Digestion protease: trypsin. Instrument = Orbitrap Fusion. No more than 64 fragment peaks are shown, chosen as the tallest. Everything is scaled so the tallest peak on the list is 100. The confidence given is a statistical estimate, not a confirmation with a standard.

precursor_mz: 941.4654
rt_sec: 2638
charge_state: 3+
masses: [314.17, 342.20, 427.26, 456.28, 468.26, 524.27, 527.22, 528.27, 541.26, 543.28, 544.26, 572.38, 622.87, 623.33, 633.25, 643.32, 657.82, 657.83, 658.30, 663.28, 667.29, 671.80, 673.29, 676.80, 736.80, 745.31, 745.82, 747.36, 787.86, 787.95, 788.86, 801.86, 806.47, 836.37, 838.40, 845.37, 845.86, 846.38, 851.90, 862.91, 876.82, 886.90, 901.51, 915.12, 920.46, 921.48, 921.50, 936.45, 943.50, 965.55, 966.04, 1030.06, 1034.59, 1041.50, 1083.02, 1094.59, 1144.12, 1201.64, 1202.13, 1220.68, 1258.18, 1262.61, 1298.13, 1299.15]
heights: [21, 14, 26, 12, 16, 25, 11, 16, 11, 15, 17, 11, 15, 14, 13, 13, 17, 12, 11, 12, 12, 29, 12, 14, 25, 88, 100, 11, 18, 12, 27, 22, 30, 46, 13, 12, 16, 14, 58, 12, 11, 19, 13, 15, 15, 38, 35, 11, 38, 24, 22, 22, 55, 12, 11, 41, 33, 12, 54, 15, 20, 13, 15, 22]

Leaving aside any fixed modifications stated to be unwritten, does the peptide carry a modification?
Yes, the peptide is modified: oxidation on M11 and oxidation on M13.

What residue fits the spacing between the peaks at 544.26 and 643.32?
The separation is 99.06, consistent with valine (V) at residue mass 99.07.

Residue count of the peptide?
25 residues in total.

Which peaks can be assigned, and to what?
745.82 (b13(2+) M+1); 745.31 (b13(2+)); 1034.59 (y9); 836.37 (b15-H2O(2+)); 921.50 (y8); 806.47 (y7); 671.80 (b12(2+)); 736.80 (b13-NH3(2+)); 801.86 (b14(2+)); 544.26 (b5); 845.86 (b15(2+) M+1); 1220.68 (y11); 1298.13 (y23(2+)); 643.32 (b6); 1262.61 (y22(2+)); 456.28 (y4-NH3); 845.37 (b15(2+)); 663.28 (b12-NH3(2+)); 541.26 (b10(2+)); 572.38 (y5)

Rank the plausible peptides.
NIANMVVHSDM[+15.9949]NM[+15.9949]LSVLDYAVNVLK, probability 99%

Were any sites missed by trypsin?
No.

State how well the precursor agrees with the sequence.
Theoretical m/z 941.4677; mass error -2.4 ppm.

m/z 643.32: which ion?
m/z 643.32: b6, the first 6 residues (NIANMV), charge 1+.